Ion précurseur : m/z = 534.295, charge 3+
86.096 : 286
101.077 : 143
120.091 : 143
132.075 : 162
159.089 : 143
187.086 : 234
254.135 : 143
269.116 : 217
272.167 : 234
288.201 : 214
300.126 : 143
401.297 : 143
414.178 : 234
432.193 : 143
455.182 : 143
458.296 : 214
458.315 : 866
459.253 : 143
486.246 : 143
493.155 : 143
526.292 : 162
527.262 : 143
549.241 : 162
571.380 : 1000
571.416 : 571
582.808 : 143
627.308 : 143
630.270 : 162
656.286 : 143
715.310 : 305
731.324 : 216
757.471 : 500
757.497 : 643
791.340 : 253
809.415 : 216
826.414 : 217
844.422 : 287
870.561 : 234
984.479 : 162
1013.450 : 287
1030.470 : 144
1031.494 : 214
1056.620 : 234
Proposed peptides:
* NTESLGELWLGLLR (prob. 0.90)
PTMs: none; Calculated mass: 1599.8621 Da; Share of listed intensity explained: 29%; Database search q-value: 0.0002; Protein match: Terminal uridylyltransferase 4 (TUT4, Q5TAX3)
Assignments: {"86.096": "imm. L/I", "159.089": "imm. W", "288.201": "y2", "458.315": "y4", "731.324": "b7", "757.471": "y6", "870.561": "y7", "1013.450": "b9-NH3", "1030.470": "b9", "1056.620": "y9"}

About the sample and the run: Biological source: Homo sapiens. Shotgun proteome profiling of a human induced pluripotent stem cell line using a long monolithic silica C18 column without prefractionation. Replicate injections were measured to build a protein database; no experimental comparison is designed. For digestion, trypsin was used. Instrument of acquisition: TripleTOF 5600.